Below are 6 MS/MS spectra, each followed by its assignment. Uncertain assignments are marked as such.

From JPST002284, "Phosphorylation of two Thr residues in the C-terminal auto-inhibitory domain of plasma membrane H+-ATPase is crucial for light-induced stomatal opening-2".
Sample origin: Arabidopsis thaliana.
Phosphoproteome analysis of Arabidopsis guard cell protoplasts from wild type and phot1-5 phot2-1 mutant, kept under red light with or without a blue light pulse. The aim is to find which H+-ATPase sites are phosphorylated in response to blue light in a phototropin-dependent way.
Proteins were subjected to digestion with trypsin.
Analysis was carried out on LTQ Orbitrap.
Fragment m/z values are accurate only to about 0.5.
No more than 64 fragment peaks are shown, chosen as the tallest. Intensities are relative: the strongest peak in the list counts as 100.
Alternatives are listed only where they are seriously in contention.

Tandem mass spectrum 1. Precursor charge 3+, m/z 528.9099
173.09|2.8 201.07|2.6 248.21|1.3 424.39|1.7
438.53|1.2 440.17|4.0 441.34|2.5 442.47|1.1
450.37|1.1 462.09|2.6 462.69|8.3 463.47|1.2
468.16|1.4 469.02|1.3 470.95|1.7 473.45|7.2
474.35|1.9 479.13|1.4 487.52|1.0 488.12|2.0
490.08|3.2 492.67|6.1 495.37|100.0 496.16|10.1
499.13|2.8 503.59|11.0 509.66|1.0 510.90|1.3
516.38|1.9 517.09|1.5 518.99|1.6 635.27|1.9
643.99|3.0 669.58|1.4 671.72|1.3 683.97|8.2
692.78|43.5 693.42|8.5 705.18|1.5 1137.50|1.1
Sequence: TVDVKQETGS[+79.9663]PDTK
Certainty: good
Modifications: phosphorylation on S10
Formula: C62H106N17O29P
Matched intensity: 65%
Order taken from the database: D3-K14
Annotation:
692.78: y12++
495.37: y13+++
201.07: b2
643.99: y12-H3PO4++
173.09: a2
462.69: y13-H3PO4+++ or y12+++
683.97: y12-H2O++ or y6

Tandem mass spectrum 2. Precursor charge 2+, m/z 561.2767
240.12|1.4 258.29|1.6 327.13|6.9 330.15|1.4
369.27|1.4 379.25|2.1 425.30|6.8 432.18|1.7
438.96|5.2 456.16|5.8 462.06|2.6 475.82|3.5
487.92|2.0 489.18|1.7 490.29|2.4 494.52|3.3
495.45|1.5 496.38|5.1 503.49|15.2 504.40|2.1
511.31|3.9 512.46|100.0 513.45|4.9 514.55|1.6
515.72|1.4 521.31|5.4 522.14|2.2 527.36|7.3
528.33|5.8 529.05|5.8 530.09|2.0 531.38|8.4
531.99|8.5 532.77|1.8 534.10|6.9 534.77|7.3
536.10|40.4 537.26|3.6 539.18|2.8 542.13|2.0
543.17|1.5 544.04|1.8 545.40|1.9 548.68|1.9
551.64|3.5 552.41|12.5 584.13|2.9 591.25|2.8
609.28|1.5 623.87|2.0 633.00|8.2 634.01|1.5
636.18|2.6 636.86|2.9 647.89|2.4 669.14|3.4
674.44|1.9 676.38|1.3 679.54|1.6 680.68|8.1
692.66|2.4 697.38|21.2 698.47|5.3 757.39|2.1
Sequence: TRS[+79.9663]PSPALGR
Certainty: good
Modifications: phosphorylation on S3
Formula: C43H77N16O17P
Matched intensity: 40%
Order taken from the database: T1-S3, P4-R10
Annotation:
697.38: y7
425.30: b3
496.38: y5-NH3
511.31: b5-H3PO4
591.25: b5-H2O
512.46: precursor-H3PO4++
552.41: precursor-H2O++
698.47: y7 M+1

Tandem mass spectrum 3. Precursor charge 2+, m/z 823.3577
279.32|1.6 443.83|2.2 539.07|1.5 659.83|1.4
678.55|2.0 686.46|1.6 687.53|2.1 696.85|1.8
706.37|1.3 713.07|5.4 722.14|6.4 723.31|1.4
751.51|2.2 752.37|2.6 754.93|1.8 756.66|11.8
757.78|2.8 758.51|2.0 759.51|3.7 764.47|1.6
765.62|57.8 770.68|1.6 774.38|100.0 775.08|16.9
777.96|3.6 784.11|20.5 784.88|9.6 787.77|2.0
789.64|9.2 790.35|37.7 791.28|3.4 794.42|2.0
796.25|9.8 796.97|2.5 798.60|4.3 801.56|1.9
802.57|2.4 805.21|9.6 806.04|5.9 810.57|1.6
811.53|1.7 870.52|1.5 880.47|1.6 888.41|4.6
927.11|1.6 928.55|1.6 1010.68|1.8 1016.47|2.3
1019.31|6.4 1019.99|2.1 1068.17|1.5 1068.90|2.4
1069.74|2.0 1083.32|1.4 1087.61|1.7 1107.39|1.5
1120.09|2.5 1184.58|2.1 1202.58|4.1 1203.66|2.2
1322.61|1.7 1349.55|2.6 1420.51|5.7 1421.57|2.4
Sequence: KPALEFSDKADGNS[+79.9663]S
Certainty: firm
Modifications: phosphorylation on S14
Formula: C66H105N18O29P
Matched intensity: 31%
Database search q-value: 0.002
Order taken from the database: L4-D8, A10-D11, G12-S15
Annotation:
1349.55: y12
1420.51: y13
759.51: y14++
888.41: b8
1016.47: b9
1202.58: b11
1322.61: y13-H3PO4
1184.58: b11-H2O
774.38: precursor-H3PO4++
1203.66: b11 M+1
1421.57: y13 M+1

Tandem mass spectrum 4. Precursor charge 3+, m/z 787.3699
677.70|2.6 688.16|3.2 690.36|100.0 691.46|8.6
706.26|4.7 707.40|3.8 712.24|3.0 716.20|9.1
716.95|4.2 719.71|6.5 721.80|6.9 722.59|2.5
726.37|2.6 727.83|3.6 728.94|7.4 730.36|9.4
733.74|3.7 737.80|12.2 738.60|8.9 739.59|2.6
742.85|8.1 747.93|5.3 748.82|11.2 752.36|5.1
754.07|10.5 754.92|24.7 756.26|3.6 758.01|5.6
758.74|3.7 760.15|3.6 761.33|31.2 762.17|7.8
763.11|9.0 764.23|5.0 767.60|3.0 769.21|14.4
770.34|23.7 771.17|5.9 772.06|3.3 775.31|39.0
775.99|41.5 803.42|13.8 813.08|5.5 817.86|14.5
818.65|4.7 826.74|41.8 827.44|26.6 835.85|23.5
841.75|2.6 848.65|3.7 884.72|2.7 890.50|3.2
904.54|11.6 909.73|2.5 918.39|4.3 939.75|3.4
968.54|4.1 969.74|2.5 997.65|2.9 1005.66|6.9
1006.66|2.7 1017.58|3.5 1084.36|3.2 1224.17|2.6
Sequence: YYVVYDKSGS[+79.9663]LTTIPESTEK
Certainty: tentative
Runners-up: YYVVYDKS[+79.9663]GSLTTIPESTEK (speculative)
Annotation (top candidate):
690.36: y6
904.54: y8
1005.66: y9
730.36: b13-H3PO4++ or y14-H3PO4++
770.34: b13-H2O++ or y14-H2O++
803.42: y7 or b6
835.85: b14++ or b15-H3PO4++
754.92: precursor-H3PO4+++
691.46: y6 M+1
1006.66: y9 M+1

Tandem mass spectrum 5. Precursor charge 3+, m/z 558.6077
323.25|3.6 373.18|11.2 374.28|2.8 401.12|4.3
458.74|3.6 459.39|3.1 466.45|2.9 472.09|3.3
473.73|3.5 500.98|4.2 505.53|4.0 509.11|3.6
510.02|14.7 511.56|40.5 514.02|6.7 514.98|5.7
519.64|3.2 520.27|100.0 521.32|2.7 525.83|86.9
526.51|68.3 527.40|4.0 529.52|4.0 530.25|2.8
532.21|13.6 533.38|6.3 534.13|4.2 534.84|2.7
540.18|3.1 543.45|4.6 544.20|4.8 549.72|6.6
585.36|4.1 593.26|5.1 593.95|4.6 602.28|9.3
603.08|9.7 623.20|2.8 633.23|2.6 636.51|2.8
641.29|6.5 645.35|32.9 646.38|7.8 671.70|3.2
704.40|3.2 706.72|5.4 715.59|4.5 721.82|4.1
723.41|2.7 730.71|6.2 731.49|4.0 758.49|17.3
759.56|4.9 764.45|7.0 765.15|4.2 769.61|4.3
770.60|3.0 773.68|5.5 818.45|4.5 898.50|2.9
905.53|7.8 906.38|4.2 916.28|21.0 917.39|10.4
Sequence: RC[+57.0215]TNLIFKTS[+79.9663]PEK
Certainty: good
Modifications: carbamidomethylation on C2 and phosphorylation on S10
Formula: C69H117N20O24PS
Matched intensity: 36%
Order taken from the database: R1-N4, P11-E12
Annotation:
373.18: y3
540.18: y4
641.29: y5
458.74: y7++
532.21: b4
645.35: b5
758.49: b6
905.53: b7
510.02: b12+++
818.45: y7-H3PO4
602.28: b10-H3PO4++
715.59: b12-H3PO4++
525.83: precursor-H3PO4+++
374.28: y3 M+1
533.38: b4 M+1
646.38: b5 M+1
906.38: b7 M+1

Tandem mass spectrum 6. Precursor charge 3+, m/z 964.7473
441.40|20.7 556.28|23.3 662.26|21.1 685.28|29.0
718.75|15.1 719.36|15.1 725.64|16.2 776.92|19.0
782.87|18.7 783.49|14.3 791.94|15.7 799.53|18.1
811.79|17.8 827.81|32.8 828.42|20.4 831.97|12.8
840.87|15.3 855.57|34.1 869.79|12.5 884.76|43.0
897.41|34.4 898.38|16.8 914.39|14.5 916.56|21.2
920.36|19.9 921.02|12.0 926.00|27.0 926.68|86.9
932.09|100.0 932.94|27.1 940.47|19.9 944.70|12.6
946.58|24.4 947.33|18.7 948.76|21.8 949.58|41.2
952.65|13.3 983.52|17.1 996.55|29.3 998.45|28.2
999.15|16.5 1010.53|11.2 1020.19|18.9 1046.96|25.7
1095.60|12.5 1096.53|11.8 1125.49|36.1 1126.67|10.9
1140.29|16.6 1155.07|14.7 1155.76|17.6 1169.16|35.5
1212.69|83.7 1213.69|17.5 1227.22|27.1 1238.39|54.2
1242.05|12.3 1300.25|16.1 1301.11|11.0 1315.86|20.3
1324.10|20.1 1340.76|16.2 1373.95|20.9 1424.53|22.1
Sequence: GQS[+79.9663]SREGDVELGEQQGGDQGLEDFFK
Certainty: tentative
Runners-up: GQSS[+79.9663]REGDVELGEQQGGDQGLEDFFK (tentative)
Annotation (top candidate):
441.40: y3
556.28: y4
685.28: y5
855.57: y7
983.52: y8
1155.76: y10
1212.69: y11
1340.76: y12
827.81: y15++
884.76: y16++
998.45: y18++
897.41: b8
996.55: b9
1125.49: b10
1238.39: b11
1424.53: b13
776.92: b14++
840.87: b15++
869.79: b16++
1169.16: b22++
1300.25: b24++
1373.95: b25++
791.94: b15-H3PO4++
831.97: b15-H2O++
1010.53: b19-H2O++
1095.60: b21-H2O++
799.53: y14++ or b8-H3PO4
932.09: precursor-H3PO4+++
898.38: b8 M+1
1126.67: b10 M+1
1213.69: y11 M+1